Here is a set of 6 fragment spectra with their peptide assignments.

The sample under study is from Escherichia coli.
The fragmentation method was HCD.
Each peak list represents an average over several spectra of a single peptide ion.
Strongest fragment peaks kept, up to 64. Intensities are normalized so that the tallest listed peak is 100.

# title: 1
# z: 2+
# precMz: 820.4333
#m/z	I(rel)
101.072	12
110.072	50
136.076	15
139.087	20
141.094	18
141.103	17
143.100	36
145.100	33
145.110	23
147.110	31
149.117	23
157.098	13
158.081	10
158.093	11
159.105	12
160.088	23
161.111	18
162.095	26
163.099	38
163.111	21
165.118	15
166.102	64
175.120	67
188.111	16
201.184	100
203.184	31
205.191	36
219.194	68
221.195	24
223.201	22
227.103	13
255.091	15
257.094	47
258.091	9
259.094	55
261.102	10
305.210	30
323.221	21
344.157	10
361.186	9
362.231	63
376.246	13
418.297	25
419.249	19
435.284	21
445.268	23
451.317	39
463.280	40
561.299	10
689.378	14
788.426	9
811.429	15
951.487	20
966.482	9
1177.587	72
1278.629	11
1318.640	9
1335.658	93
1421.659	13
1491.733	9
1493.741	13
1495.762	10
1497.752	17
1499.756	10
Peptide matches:
- [iTRAQ8plex]-GTPEYNISLGER (0.99)
Modified residues: an iTRAQ 8-plex tag on the N-terminus
Chemical formula: C64[13C]7H114N19[15N]O24
Protein: Peptidoglycan-associated lipoprotein (pal, P0A912)
Stretches of unproven order: P3-E4, S8-L9, G10-E11
Assignments: Imm-Y = 136.08, y1-NH3 = 158.09, y1 = 175.12, tag ion = 305.21, y3-NH3 = 344.16, y3 = 361.19, b1 = 362.23, a2 = 435.28, b2-H2O = 445.27, b2 = 463.28, y5 = 561.30, b4 = 689.38, y7 = 788.43, precursor-H2O^2+ = 811.43, y8 = 951.49, b6 = 966.48, y10 = 1177.59, y11 = 1278.63

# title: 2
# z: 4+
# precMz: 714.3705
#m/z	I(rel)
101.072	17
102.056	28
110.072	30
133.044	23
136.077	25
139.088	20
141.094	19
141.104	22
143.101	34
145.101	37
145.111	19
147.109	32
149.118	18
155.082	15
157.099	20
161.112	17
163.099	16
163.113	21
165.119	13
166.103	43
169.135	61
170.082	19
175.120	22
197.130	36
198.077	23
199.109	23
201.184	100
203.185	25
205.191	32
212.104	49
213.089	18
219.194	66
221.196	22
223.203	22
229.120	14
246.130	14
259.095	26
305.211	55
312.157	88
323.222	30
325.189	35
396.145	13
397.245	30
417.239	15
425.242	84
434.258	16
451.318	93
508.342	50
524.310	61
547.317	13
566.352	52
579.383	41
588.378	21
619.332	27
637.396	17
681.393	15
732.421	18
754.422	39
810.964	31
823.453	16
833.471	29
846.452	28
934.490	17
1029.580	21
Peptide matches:
- [iTRAQ8plex]-EQGLTPVLC[Carbamidomethyl]IGETEAEN[Deamidated]EAGK[iTRAQ8plex] (0.90)
Modified residues: an iTRAQ 8-plex tag on the N-terminus, carbamidomethylation on C9, deamidation on N17 and an iTRAQ 8-plex tag on K21
Chemical formula: C107[13C]14H200N30[15N]2O44S
Protein: Triosephosphate isomerase (tpiA, P0A858)
Stretches of unproven order: Q2-G3, P6-V7, L8-E16, N17-E18
Assignments: Imm-Q = 101.07, Imm-E = 102.06, Imm-C(cam) = 133.04, tag ion = 305.21, b1 = 434.26, y1 = 451.32, y2 = 508.34, y3 = 579.38, b3 = 619.33, b4 = 732.42, y5 = 823.45, b5 = 833.47, y6-H2O = 934.49, b7 = 1029.58

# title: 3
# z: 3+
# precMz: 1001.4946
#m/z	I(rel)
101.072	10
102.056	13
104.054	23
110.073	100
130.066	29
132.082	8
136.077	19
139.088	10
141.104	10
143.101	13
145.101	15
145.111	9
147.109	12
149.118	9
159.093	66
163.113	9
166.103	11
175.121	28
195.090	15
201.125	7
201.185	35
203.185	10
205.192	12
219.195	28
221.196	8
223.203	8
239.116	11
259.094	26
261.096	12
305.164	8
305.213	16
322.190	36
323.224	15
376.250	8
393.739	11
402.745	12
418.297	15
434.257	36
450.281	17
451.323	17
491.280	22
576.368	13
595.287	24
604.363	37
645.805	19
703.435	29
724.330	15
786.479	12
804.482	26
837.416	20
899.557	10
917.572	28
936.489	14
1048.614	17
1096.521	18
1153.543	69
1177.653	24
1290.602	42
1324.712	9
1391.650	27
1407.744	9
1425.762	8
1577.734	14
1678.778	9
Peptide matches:
- [iTRAQ8plex]-EGIVTLMEFTWTHGC[Carbamidomethyl]VIESGEFR (0.99)
Modified residues: an iTRAQ 8-plex tag on the N-terminus and carbamidomethylation on C15
Chemical formula: C127[13C]7H204N33[15N]O40S2
Protein: Fructoselysine 6-phosphate deglycase (frlB, P0AC00)
Stretches of unproven order: S19-E21
Assignments: Imm-E = 102.06, Imm-M = 104.05, Imm-H = 110.07, Imm-W = 159.09, y1 = 175.12, int. HG = 195.09, int. VT = 201.13, int. TH = 239.12, int. ME = 261.10, y2-NH3 = 305.16, tag ion = 305.21, y2 = 322.19, b1 = 434.26, b2 = 491.28, a3 = 576.37, y5 = 595.29, b3 = 604.36, y11^2+ = 645.81, b4 = 703.44, y6 = 724.33, b5-H2O = 786.48, b5 = 804.48, y7 = 837.42, b6-H2O = 899.56, b6 = 917.57, y8 = 936.49, b7 = 1048.61, y9 = 1096.52, y10 = 1153.54, b8 = 1177.65, y11 = 1290.60, b9 = 1324.71, y12 = 1391.65, b10-H2O = 1407.74, b10 = 1425.76, y13 = 1577.73, y14 = 1678.78

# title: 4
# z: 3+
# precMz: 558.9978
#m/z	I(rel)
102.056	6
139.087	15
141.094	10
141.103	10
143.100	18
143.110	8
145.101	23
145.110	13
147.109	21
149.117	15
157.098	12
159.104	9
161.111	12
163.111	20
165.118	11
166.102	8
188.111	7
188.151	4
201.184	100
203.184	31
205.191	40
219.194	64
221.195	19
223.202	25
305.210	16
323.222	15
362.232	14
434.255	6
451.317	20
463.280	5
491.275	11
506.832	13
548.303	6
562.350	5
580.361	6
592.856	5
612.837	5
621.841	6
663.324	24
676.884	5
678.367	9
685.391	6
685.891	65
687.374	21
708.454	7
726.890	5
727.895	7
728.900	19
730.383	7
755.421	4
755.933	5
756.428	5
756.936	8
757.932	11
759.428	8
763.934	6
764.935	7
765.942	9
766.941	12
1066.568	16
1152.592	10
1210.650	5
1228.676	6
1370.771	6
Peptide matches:
- [iTRAQ8plex]-GEGDK[iTRAQ8plex]EK[iTRAQ8plex] (0.90)
Modified residues: an iTRAQ 8-plex tag on the N-terminus, an iTRAQ 8-plex tag on K5 and an iTRAQ 8-plex tag on K7
Chemical formula: C51[13C]21H123N18[15N]3O23
Protein: Pyruvate kinase II (pykA, P21599)
Stretches of unproven order: none
Assignments: Imm-E = 102.06, tag ion = 305.21, b1 = 362.23, y1 = 451.32, a2 = 463.28, b2 = 491.28, y3^2+ = 506.83, b3 = 548.30, y2-H2O = 562.35, y2 = 580.36, y5^2+ = 592.86, b6^2+ = 612.84, b4 = 663.32

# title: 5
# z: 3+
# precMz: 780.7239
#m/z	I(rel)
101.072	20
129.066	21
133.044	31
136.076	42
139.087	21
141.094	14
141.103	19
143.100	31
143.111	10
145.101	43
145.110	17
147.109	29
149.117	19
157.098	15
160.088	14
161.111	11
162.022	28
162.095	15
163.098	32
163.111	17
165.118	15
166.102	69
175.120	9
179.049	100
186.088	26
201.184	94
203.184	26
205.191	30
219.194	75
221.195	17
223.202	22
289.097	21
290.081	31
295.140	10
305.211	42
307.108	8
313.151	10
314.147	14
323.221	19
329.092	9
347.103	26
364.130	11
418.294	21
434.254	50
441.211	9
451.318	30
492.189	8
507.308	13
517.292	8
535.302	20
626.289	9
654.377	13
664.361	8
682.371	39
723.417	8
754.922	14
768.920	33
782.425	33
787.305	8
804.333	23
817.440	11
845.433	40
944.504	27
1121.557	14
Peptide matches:
- [iTRAQ8plex]-ETFYVC[Carbamidomethyl]K[iTRAQ8plex]PSQGAGQC[Carbamidomethyl] (0.99)
Modified residues: an iTRAQ 8-plex tag on the N-terminus, carbamidomethylation on C6, an iTRAQ 8-plex tag on K7 and carbamidomethylation on C15
Chemical formula: C87[13C]14H158N26[15N]2O31S2
Protein: Galactokinase (galK, P0A6T3)
Stretches of unproven order: C6-K7, S9-Q10, G11-A12
Assignments: Imm-Q = 101.07, Imm-C(cam) = 133.04, Imm-Y = 136.08, y1 = 179.05, int. GAG = 186.09, y2-H2O = 289.10, y2-NH3 = 290.08, int. PSQ-H2O = 295.14, tag ion = 305.21, y2 = 307.11, int. PSQ = 313.15, int. QGAG = 314.15, y3-NH3 = 347.10, y3 = 364.13, b1 = 434.25, int. PSQGA = 441.21, y5 = 492.19, a2 = 507.31, b2-H2O = 517.29, b2 = 535.30, a3 = 654.38, b3-H2O = 664.36, b3 = 682.37, b7^2+ = 768.92, y8-NH3 = 787.31, y8 = 804.33, b8^2+ = 817.44, b4 = 845.43, b5 = 944.50

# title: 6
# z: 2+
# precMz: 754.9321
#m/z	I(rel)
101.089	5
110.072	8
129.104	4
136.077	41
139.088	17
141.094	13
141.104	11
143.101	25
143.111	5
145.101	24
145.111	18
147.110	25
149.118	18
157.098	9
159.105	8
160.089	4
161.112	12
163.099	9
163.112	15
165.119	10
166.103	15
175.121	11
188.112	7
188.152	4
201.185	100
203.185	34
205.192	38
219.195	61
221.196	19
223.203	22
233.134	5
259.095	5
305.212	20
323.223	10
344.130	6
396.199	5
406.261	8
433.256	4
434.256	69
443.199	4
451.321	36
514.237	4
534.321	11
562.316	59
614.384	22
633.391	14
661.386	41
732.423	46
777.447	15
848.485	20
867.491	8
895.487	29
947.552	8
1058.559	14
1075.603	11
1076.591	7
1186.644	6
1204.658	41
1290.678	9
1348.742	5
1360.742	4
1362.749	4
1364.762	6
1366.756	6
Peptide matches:
- [iTRAQ8plex]-EQVAYYK[iTRAQ8plex] (0.99)
Modified residues: an iTRAQ 8-plex tag on the N-terminus and an iTRAQ 8-plex tag on K7
Chemical formula: C56[13C]14H109N15[15N]2O19
Protein: Pyruvate dehydrogenase E1 component (aceE, P0AFG8)
Stretches of unproven order: none
Assignments: Imm-Y = 136.08, tag ion = 305.21, a1 = 406.26, b1 = 434.26, y1 = 451.32, a2 = 534.32, b2 = 562.32, y2 = 614.38, a3 = 633.39, b3 = 661.39, b4 = 732.42, y3 = 777.45, y4 = 848.49, a5 = 867.49, b5 = 895.49, y5 = 947.55, b6 = 1058.56, y6 = 1075.60, y6 13C = 1076.59